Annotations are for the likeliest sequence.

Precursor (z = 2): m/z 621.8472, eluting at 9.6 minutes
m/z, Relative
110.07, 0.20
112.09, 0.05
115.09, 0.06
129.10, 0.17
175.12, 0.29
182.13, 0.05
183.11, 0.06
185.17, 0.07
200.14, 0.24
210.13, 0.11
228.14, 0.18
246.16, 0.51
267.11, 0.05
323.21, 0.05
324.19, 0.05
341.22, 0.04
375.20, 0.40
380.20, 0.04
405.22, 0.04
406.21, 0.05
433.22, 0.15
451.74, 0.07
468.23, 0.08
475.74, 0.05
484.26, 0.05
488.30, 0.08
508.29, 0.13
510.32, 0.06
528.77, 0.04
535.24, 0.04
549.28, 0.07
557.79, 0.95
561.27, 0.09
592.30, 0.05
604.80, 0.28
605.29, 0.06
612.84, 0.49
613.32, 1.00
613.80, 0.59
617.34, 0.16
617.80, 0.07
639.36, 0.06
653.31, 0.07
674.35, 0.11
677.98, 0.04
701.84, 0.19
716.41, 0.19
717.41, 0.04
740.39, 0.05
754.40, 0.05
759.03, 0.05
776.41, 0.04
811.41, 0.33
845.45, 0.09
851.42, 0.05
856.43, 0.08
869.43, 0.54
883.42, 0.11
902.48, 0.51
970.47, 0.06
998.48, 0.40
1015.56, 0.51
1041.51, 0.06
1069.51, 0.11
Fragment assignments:
ion	m/z
y1 +R	175.12
y5	488.30
y6 +E	617.34
y7 +V	716.41
y8 +E	845.45
y9 +G	902.48
y9++	451.74
y10 +I	1015.56
y10++	508.29
b2 +QV	228.14
b3 +I	341.22
b2-H2O	210.13
b3-H2O	323.21
b3-NH3	324.19
a2	200.14
parent-H2O++	612.84
imm(R-NH3)	112.09
Sequence: QVIGEVEAGGKR [high]
Formula: C52H91N17O18 | Calculated mass: 1241.6728 Da | Matched intensity: 29% | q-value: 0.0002 | Protein's organism: Acididesulfobacillus acetoxydans | Order not shown by the fragments: Q1-V2, A8-K11
Likely interfering peptide: EFRHLADEAR (2+, m/z 622.32): y2 246.16, y3 375.20, b3 433.22, y5 561.27, y6 674.35, b6 754.40, y7 811.41, b7 869.43, b8 998.48, b9 1069.51

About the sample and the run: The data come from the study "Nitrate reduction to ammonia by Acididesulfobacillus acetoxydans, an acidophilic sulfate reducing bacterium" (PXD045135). The sample was taken from Acididesulfobacillus acetoxydans. The sample: strain: DSM 29876; material: cells; medium: anoxic basal medium with glycerol and yeast extract; time: mid-exponential phase; treatment: sulfate as electron acceptor (20 mM sulfate). Digestion protease: trypsin. The peptide ions were fragmented by HCD; the mass spectrometer was Orbitrap Exploris 480.